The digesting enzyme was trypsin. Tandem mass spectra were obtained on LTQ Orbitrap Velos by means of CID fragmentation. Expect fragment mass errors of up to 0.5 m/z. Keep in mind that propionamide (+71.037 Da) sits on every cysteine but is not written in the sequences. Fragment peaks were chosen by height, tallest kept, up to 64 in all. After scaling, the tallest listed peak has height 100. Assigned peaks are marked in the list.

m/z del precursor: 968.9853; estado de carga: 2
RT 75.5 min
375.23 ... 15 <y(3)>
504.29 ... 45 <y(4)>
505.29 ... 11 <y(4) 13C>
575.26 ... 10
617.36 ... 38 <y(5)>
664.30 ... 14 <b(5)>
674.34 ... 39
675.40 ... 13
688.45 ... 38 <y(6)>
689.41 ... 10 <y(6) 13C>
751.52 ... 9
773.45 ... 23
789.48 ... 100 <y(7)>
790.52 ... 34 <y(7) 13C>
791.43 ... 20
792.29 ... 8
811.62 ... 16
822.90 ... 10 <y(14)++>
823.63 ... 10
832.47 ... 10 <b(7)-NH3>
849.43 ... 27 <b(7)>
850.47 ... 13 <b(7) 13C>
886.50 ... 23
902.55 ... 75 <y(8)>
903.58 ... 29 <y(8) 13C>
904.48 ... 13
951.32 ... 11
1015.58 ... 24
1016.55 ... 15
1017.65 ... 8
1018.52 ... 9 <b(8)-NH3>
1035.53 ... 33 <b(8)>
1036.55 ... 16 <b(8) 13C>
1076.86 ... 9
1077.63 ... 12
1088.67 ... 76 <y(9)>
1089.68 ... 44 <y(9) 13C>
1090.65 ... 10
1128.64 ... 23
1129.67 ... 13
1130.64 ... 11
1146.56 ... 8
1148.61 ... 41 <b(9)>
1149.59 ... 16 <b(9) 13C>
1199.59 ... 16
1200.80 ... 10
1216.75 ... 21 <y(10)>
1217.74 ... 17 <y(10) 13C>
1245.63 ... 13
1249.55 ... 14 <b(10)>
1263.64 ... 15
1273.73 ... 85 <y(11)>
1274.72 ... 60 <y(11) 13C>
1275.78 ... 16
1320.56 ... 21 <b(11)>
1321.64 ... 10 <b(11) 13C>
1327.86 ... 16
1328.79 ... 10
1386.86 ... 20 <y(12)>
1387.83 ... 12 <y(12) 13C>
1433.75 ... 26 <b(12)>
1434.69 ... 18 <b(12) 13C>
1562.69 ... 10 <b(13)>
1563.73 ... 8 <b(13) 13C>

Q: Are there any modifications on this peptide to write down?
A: No modifications to list.

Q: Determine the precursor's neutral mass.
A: M = (m/z − 1.00728) × 2 = 1935.956 Da.

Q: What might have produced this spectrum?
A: YEEELGQWITAIESIR [99%]

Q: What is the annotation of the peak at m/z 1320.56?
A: The ion observed at m/z 1320.56 is b(11). It represents the first 11 residues (YEEELGQWITA), charge 1+.